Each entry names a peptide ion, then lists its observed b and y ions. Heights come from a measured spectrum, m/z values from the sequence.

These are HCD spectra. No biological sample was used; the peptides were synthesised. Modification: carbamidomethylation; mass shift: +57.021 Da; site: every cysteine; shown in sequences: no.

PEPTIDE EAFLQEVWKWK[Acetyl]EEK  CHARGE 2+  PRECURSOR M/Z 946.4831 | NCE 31
147.113,900 <y1>
201.087,5801 <b2>
276.155,1500 <y2>
348.155,8901 <b3>
405.198,1500 <y3>
461.239,1700 <b4>
575.304,3501 <y4>
589.298,1100 <b5>
652.338,400 <y9^2+>
716.367,1500 <y10^2+>
718.341,1899 <b6>
761.383,6401 <y5>
772.909,2900 <y11^2+>
817.409,600 <b7>
846.443,3000 <y12^2+>
881.962,1100 <y13^2+>
889.478,5400 <y6>
1075.557,10000 <y7>
1174.625,5801 <y8>
1303.668,6802 <y9>
1317.663,1100 <b10>
1431.727,4299 <y10>
1544.811,1700 <y11>

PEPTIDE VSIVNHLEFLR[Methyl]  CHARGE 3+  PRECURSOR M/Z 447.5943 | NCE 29
187.108,1600 <b2>
189.135,1200 <y1>
300.192,600 <b3>
302.219,300 <y2>
414.740,3799 <y6^2+>
449.287,1100 <y3>
471.761,4600 <y7^2+>
521.296,5498 <y8^2+>
577.838,4199 <y9^2+>
578.330,5898 <y4>
621.354,10000 <y10^2+>
691.414,4299 <y5>
828.473,2600 <y6>
942.516,3701 <y7>
1041.584,1300 <y8>

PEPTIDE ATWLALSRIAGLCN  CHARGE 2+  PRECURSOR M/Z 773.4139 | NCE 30
133.061,2200 <y1>
293.091,10000 <y2>
359.171,2200 <b3>
406.175,700 <y3>
463.197,1300 <y4>
472.255,1500 <b4>
534.234,500 <y5>
543.293,900 <b5>
803.419,1700 <y7>
890.451,3899 <y8>
899.510,2200 <b8>
1003.535,3501 <y9>
1012.594,2200 <b9>
1074.572,6001 <y10>
1083.631,5098 <b10>
1140.652,1801 <b11>
1187.656,2000 <y11>
1253.736,5298 <b12>

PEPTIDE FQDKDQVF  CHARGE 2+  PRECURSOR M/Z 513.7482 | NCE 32
166.086,10000 <y1>
265.155,1500 <y2>
276.134,3999 <b2>
317.645,500 <b5^2+>
376.185,600 <y6^2+>
381.674,1400 <b6^2+>
391.161,1300 <b3>
393.213,100 <y3>
431.209,1000 <b7^2+>
440.214,200 <y7^2+>
519.256,700 <b4>
634.283,1899 <b5>
636.335,600 <y5>
751.362,3799 <y6>
762.342,8198 <b6>
861.410,2400 <b7>
879.421,800 <y7>

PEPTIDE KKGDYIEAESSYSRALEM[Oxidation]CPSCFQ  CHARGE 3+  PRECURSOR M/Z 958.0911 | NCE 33
129.102,2300 <b2^2+>
147.076,10000 <y1>
257.197,1700 <b2>
294.145,8701 <y2>
314.219,300 <b3>
417.721,100 <b7^2+>
429.246,1899 <b4>
453.240,300 <b8^2+>
454.175,1700 <y3>
517.761,300 <b9^2+>
541.208,300 <y4>
561.277,300 <b10^2+>
592.309,1000 <b5>
604.793,100 <b11^2+>
638.260,4099 <y5>
686.325,400 <b12^2+>
705.393,1899 <b6>
798.291,900 <y6>
807.892,1000 <b14^2+>
834.436,1600 <b7>
843.410,1100 <b15^2+>
899.952,2800 <b16^2+>
905.473,600 <b8>
964.473,3201 <b17^2+>
1034.515,700 <b9>
1037.991,2300 <b18^2+>
1118.006,1899 <b19^2+>
1121.547,300 <b10>
1210.049,400 <b21^2+>
1290.064,400 <b22^2+>

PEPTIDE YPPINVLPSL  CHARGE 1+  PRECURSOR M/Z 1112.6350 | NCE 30
261.123,3799 <b2>
316.187,3401 <y3>
358.176,2200 <b3>
429.271,1801 <y4>
471.260,1500 <b4>
585.303,2900 <b5>
684.372,8301 <b6>
797.456,10000 <b7>
949.572,2600 <y9>

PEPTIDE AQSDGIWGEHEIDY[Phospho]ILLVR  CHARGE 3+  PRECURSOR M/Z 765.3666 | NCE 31
175.119,1700 <y1>
200.103,4900 <b2>
274.187,1100 <y2>
287.135,700 <b3>
387.271,1100 <y3>
500.355,900 <y4>
613.440,500 <y5>
675.844,2000 <y10^2+>
768.877,2600 <y12^2+>
856.469,1500 <y6>
861.916,7202 <y13^2+>
918.458,600 <y14^2+>
946.969,3501 <y15^2+>
971.496,2000 <y7>
1004.482,2400 <y16^2+>
1047.998,10000 <y17^2+>
1084.580,2200 <y8>
1213.623,900 <y9>
1350.682,1100 <y10>
1536.746,900 <y12>

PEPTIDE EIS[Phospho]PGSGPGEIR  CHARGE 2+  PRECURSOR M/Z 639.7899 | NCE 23
175.119,1500 <y1>
243.134,1200 <b2>
288.203,3301 <y2>
410.132,3601 <b3>
417.246,300 <y3>
435.227,5298 <y9^2+>
474.267,400 <y4>
518.727,3501 <y10^2+>
571.320,4299 <y5>
575.269,300 <y11^2+>
628.341,10000 <y6>
715.373,3000 <y7>
772.395,2600 <y8>
869.448,7900 <y9>
1036.446,2800 <y10>

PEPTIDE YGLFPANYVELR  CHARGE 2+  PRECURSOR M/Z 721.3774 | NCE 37
175.119,1000 <y1>
221.092,3701 <b2>
288.203,1500 <y2>
334.176,1899 <b3>
417.246,400 <y3>
481.259,700 <y8^2+>
516.314,600 <y4>
554.793,100 <y9^2+>
679.377,700 <y5>
793.420,1400 <y6>
864.457,1700 <y7>
961.510,10000 <y8>
1108.579,1200 <y9>
1221.663,100 <y10>
1278.684,300 <y11>

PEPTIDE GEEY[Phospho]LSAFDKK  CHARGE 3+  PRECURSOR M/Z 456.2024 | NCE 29
138.108,600 <y2^2+>
147.113,7300 <y1>
187.071,8398 <b2>
269.155,2400 <y4^2+>
275.208,8301 <y2>
304.674,2200 <y5^2+>
316.114,900 <b3>
348.190,2000 <y6^2+>
390.235,5298 <y3>
526.247,3501 <y8^2+>
537.303,10000 <y4>
559.144,3799 <b4>
590.768,4199 <y9^2+>
608.340,6499 <y5>
695.372,8599 <y6>
808.456,3501 <y7>

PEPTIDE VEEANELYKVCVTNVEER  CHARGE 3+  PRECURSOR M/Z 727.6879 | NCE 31
175.119,1700 <y1>
229.118,10000 <b2>
304.162,2500 <y2>
358.161,2600 <b3>
429.198,700 <b4>
433.204,1700 <y3>
532.273,1300 <y4>
543.241,300 <b5>
617.316,2500 <y10^2+>
646.315,2000 <y5>
672.284,500 <b6>
698.848,2700 <y11^2+>
747.363,6299 <y6>
755.390,2200 <y12^2+>
785.368,300 <b7>
819.911,1200 <y13^2+>
846.432,3301 <y7>
876.933,2900 <y14^2+>
912.451,3701 <y15^2+>
976.973,6299 <y16^2+>
1006.462,7798 <y8>
1041.494,2200 <y17^2+>
1076.526,300 <b9>
1105.531,5601 <y9>
1175.594,100 <b10>
1233.626,2300 <y10>
1396.689,1600 <y11>
1509.773,300 <y12>

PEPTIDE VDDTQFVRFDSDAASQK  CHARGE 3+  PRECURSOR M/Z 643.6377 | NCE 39
147.113,10000 <y1>
215.103,7144 <b2>
275.171,3062 <y2>
330.130,2551 <b3>
362.203,7651 <y3>
431.177,919 <b4>
433.241,2347 <y4>
504.278,3469 <y5>
559.236,306 <b5>
562.770,510 <y10^2+>
612.304,816 <y11^2+>
619.305,510 <y6>
685.839,2041 <y12^2+>
706.337,1735 <y7>
749.868,510 <y13^2+>
800.392,1632 <y14^2+>
821.364,408 <y8>
857.905,1122 <y15^2+>
915.419,1938 <y16^2+>
968.432,816 <y9>
1223.601,306 <y11>
1370.670,408 <y12>
1425.628,408 <b12>